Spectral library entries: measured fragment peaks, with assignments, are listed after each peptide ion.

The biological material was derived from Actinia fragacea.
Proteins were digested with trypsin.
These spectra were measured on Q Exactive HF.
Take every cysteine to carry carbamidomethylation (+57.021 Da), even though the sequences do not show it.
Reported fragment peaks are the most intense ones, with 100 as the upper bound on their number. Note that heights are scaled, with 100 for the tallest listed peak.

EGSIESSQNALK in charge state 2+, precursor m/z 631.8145
101.071 36 Imm-Q
102.055 24 a1+
110.071 25
112.050 17
129.102 68 y1-H2O+
130.086 15 y1-NH3+
133.042 14
133.060 16
136.075 16
138.054 8
141.065 8
143.117 49
145.097 24
147.076 12
147.112 38 y1+
155.117 14
156.076 7
159.075 18 a2+
169.060 11 b2-H2O+
171.112 35
173.091 27
173.127 28
175.118 18
185.128 10
186.086 13
187.070 18 b2+
187.107 8
199.070 8
199.107 8
201.086 11
201.122 17
203.102 7
204.086 7
204.133 12
212.102 9
213.085 14
215.137 18
216.097 11
217.081 10
228.096 7
228.133 11
229.117 20
230.112 10
231.096 9
238.081 8
240.097 8
240.133 13 int(GSI-H2O)
243.133 14
244.091 13
244.128 100
245.076 9
246.180 8
256.091 29 b3-H2O+
257.123 8
257.160 7
258.107 11
258.143 43 int(GSI)
260.196 14 y2+
274.102 22 b3+
284.138 8
285.154 23
286.138 14
300.153 12
303.201 10
323.170 31
330.163 8 int(SIE)
331.232 8 y3+
341.180 42
351.200 10
357.174 16
359.190 9
369.173 18 b4-H2O+
371.191 8
372.193 10
375.167 14
384.150 9
384.222 10
401.217 17
402.221 18
414.196 16
415.200 20
445.274 10 y4+
461.231 7
486.273 14
514.261 15
532.270 13
599.234 7
614.293 12
660.364 20 y6+
721.314 10
732.370 10
747.395 78 y7+
815.418 12
816.424 27
858.430 23 y8-H2O+
876.437 76 y8+
964.395 10
989.526 17 y9+
1091.471 7
1150.462 18
Conf.: 99%

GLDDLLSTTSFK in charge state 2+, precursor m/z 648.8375
101.071 4
102.055 4
104.053 4
110.071 6
116.070 3
120.080 27 Imm-F
129.102 13 y1-H2O+
130.086 5 y1-NH3+
132.101 5
133.042 3
133.060 5
136.075 23
143.117 100 a2+
147.112 14 y1+
155.081 3
157.096 3
159.076 4
159.091 5
159.112 7
171.112 47 b2+
173.127 4 int(LS-CO)
175.071 3
175.118 5
181.096 3
183.112 3 int(LS-H2O)
183.149 11
187.071 3
187.107 8
197.128 3
199.180 6 int(LL-CO)
201.122 19 int(LS)
203.065 5 int(DD-CO)
211.143 8
211.179 7
215.138 7
227.175 3 int(LL)
229.117 10 int(LD)
229.154 12
231.060 6 int(DD)
235.106 3 int(SF)
239.174 6
242.149 6
243.133 4
244.091 5
247.110 9
247.128 5
272.123 3
286.138 16 b3+
288.200 3
290.114 5
294.180 11 y2+
298.139 4
307.140 4
308.196 4
315.165 6
316.148 5
342.204 3 int(DLL)
344.142 16 int(LDD)
353.180 3
354.200 4
355.159 5
359.154 4
371.172 3
381.211 16 y3+
383.153 6 b4-H2O+
399.221 5
401.165 28 b4+
403.158 4
443.285 3
457.227 4 int(LDDL)
468.242 7
469.226 8
482.259 15 y4+
486.219 3
486.254 12 a5+
492.244 3
496.237 3 b5-H2O+
506.222 3
510.253 5
514.248 12 b5+
528.260 3
541.224 4
583.307 17 y5+
603.319 4
640.287 4
641.347 38
652.325 5 y6-H2O+
657.315 8
670.337 72 y6+
706.430 6
716.405 4
726.466 3
740.427 3
765.407 4 y7-H2O+
783.421 71 y7+
896.506 17 y8+
1011.532 20 y9+
1063.544 8
1108.540 5 y10-H2O+
1126.558 41 y10+
Conf.: 99%

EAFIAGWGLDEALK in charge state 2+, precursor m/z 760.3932
101.071 4
102.054 2 a1+
106.729 2
116.070 4
120.080 31 Imm-F
129.102 5 y1-H2O+
130.086 4 y1-NH3+
136.075 14
143.117 4
147.112 4 y1+
155.081 2
159.091 6 Imm-W
162.870 2
173.091 7 a2+
183.076 3 b2-H2O+
184.308 2
185.128 2
186.087 3
187.107 8
199.179 4
200.138 2
201.086 30 b2+
201.123 4
210.678 2
211.143 2
215.138 4
227.174 5
228.133 2
229.117 3
229.154 24
230.076 6
233.164 7
242.149 3 int(IAG)
247.110 3
249.159 5
256.164 7
260.196 2 y2+
261.122 4
261.158 4
270.179 2
270.647 2
272.122 4
274.139 3
277.153 8
298.212 4
302.149 4
303.133 3
303.794 2
306.143 74
314.170 4 int(EAL)
316.113 2 int(DEA)
317.220 2
330.143 8 b3-H2O+
331.233 3 y3+
342.239 4
343.161 4
348.153 23 b3+
348.190 10
355.159 3
369.248 10
373.226 2
374.206 4
390.236 3
391.202 4
391.231 38
401.222 2
409.169 4
415.232 7
419.227 100
426.197 10
426.226 2
433.241 3 a4+
433.277 2
443.227 4 b4-H2O+
444.207 4
460.273 8 y4+
461.240 3 b4+
461.274 11
474.234 3
486.307 3
487.287 11
504.316 13
532.310 13
539.278 6
575.298 5 y5+
613.262 2
688.379 2 y6+
729.309 2
745.405 16 y7+
841.807 2
931.484 10 y8+
988.397 3
988.504 39 y9+
1059.543 42 y10+
1118.586 2
1172.635 11 y11+
1173.047 2
1173.617 6
1266.587 2
Conf.: 99%

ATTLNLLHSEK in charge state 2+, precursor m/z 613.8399
100.076 15
101.071 20
102.055 21 Imm-E
104.053 13
110.071 49 Imm-H
120.080 50
126.055 10
129.102 59 y1-H2O+
130.049 10
130.065 15
130.086 33 y1-NH3+
133.042 20
136.061 11
136.075 45
143.117 12
145.096 37 a2+
147.076 17
147.112 57 y1+
152.056 16
155.081 20 b2-H2O+
157.133 10
159.091 12
167.081 9
169.133 29
173.091 27 b2+
173.128 12
175.118 23
178.064 17
183.112 9
183.148 59
185.091 20
187.107 10
187.143 35
197.127 53
199.070 9
201.123 20
210.809 17
211.143 66
213.086 13
213.159 12
215.138 18
219.148 17
225.097 11
228.133 18
229.117 12
238.117 21
242.149 14
244.164 10
253.092 53
255.144 18
256.128 88 b3-H2O+
258.143 10 y2-H2O+
260.196 26
272.171 19
274.138 13 b3+
294.180 11
296.195 22
298.175 17
308.195 21
326.169 9
329.180 9 int(TLN)
338.180 9 int(LHS)
341.217 15 int(LNL)
352.159 89
355.231 43
363.185 38 y3+
369.211 18 b4-H2O+
379.269 11
385.242 40
388.253 12
401.213 23
403.215 22
407.262 22
420.730 12 y7++
425.238 10
477.272 9 y8++
485.269 13
490.299 10
498.338 22
499.226 33
500.237 23
500.275 98
507.262 26
508.310 11
518.788 21 y9-H2O++
527.794 24 y9++
578.322 14 y10++
596.318 9
638.251 12
714.847 19
723.317 17
726.409 30 y6+
778.875 9
823.428 10 y7-NH3+
840.452 100 y7+
881.420 9
953.537 43 y8+
980.402 16
1013.515 10
1054.583 46 y9+
Conf.: 99%

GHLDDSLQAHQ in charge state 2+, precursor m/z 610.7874
101.071 6 Imm-Q
102.055 7
104.053 17
110.071 51 Imm-H
120.065 9
122.071 6
129.102 15
130.049 8 y1-NH3+
130.086 6
136.075 49
138.065 3
147.076 10 y1+
147.112 11
150.066 6
156.076 4
159.076 35
166.060 4
167.092 30 a2+
175.070 5
175.118 7
177.086 13
178.060 24
181.108 3
186.086 4
189.068 4
195.087 100 b2+
199.070 4
201.123 4
203.065 4
209.102 10
212.102 3
216.097 12
216.133 4
221.091 3
222.086 3
223.107 4
226.081 5
234.144 15
235.143 3
237.133 4
239.113 18
243.108 3
244.092 20
249.098 4
266.124 4 y2-H2O+
284.134 31 y2+
290.114 4
290.159 4 b3-H2O+
299.134 4
308.170 14 b3+
320.120 3
326.146 6
335.133 15
343.159 9
347.137 3
348.117 13
351.175 3
355.170 11 y3+
366.127 5
374.238 4
378.174 4
383.201 3
406.169 6
410.188 3
414.197 7
419.193 4
421.216 3
423.196 5 b4+
433.239 3
447.703 3
483.227 4 y4+
493.202 3
509.722 3
538.222 3 b5+
544.267 4
553.237 3
582.272 4 y10++
584.264 3
593.265 6
601.743 4
625.250 3 b6+
649.347 3
683.341 6 y6+
693.326 3
756.306 13
798.366 4 y7+
807.416 6
852.416 3
855.377 10
866.395 5 b8+
878.453 10
880.412 4
894.401 7
912.413 11
913.401 18 y8+
937.429 8 b9+
977.518 6
987.361 3
1026.477 13 y9+
1043.453 3
Conf.: 99%